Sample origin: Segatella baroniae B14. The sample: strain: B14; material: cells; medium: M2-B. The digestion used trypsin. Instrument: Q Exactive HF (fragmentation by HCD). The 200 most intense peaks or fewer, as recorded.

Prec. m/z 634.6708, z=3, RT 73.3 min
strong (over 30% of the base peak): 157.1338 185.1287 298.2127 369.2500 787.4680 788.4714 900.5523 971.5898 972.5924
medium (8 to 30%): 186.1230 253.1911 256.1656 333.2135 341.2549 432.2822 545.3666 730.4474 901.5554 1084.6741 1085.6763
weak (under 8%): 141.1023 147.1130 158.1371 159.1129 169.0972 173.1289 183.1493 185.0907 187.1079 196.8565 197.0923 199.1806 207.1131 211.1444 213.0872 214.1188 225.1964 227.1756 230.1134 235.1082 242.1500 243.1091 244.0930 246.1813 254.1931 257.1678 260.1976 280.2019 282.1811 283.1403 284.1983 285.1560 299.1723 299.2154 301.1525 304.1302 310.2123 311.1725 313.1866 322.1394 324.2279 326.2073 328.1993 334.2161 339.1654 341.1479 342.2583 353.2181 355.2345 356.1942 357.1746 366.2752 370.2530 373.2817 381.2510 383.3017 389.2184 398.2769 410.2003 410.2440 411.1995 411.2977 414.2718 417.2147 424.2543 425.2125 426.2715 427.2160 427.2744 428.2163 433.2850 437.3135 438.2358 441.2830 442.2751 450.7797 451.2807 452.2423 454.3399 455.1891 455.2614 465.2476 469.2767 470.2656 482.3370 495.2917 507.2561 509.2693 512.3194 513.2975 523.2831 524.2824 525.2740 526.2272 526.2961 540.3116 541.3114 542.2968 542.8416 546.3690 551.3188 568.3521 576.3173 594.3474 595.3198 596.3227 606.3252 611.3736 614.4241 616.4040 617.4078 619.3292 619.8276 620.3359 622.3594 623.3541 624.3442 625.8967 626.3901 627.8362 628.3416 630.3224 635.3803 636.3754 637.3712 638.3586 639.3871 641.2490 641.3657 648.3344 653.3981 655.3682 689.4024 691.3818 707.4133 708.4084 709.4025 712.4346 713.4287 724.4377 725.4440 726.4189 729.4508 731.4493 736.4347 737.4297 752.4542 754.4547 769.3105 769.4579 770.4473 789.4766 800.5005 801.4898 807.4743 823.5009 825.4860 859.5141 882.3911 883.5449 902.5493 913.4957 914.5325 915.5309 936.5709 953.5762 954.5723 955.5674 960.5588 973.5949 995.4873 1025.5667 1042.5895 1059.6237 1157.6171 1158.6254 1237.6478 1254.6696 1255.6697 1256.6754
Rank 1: NVSFSLPDQNADQILIK
ID confidence: good
Chemical formula: C84H136N22O28
Theoretical neutral mass: 1900.9894 Da
Precursor mass error: +0.6 ppm
Matched intensity: 7%
Cleavages seen: 11 of 16
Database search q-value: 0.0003
From protein: Uncharacterized protein (PBR_0434, D8DUF4)
Residues: 48-64
Order not fixed by the main ion series: N1-V2, F4-L6, N10-A11, Q13-I14
Interpreted peaks:
186.1230: a2+
147.1130: y1+
729.4508: y6+
214.1188: b2+
1254.6696: y11+
627.8362: y11++
914.5325: y8+
260.1976: y2+
373.2817: y3+
1255.6697: y11+ iso1
614.4241: y5+
628.3416: y11++ iso1
1025.5667: y9-NH3+
283.1403: b3-H2O+
915.5309: y8+ iso1
619.3292: y11-NH3++
630.3224: b6-H2O+
1157.6171: y10+
1237.6478: y11-NH3+
648.3344: b6+
1256.6754: y11+ iso2
197.0923: b2-NH3+
1158.6254: y10+ iso1
301.1525: b3+
1042.5895: y9+
619.8276: y11-NH3++ iso1
Probably mixed in: ALIALGNALVSVK [z=2] - b2+ 185.1287, y2+ 246.1813, b3+ 298.2127, y3+ 333.2135, b4+ 369.2500, y4+ 432.2822, b5+ 482.3370, y5+ 545.3666, y6+ 616.4040, b7+ 653.3981, b8+ 724.4377, y7+ 730.4474, y8+ 787.4680, y9+ 900.5523, y10+ 971.5898, y11+ 1084.6741